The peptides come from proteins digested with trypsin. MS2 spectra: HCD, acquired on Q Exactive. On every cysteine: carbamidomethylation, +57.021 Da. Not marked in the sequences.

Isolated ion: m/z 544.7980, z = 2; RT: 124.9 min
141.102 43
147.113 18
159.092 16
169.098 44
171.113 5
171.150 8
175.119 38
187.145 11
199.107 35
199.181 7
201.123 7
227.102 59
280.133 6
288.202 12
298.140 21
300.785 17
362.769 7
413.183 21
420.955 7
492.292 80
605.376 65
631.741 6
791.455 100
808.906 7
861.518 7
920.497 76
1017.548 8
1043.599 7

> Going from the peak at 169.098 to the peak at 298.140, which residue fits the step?
Observed difference: 129.042. Matching residue: glutamate (E). Residue mass: 129.043.

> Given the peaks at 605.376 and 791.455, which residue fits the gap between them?
The match is tryptophan (W): gap 186.079, residue mass 186.079.

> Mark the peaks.
- y1+, 175.119
- y2+, 288.202
- y4+, 492.292
- y5+, 605.376
- y6+, 791.455
- y7+, 920.497
- y8+, 1017.548
- b2+, 169.098
- b3+, 298.140
- a2+, 141.102
- internal LG, 171.113
- internal PE-CO, 199.107
- internal PE, 227.102
- internal PEW, 413.183
- imm(W), 159.092

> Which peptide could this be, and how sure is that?
1. APEWLGFIR	secure, 99%

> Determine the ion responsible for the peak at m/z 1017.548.
m/z 1017.548 = y8+; the last 8 residues (PEWLGFIR), charge 1+.

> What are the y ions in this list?
y1, y2, y4, y5, y6, y7 and y8.

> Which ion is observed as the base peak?
Identity of m/z 791.455: y6+ - the last 6 residues (WLGFIR), charge 1+.

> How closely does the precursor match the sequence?
With a calculated m/z of 544.7980, the error comes to 0.0 ppm.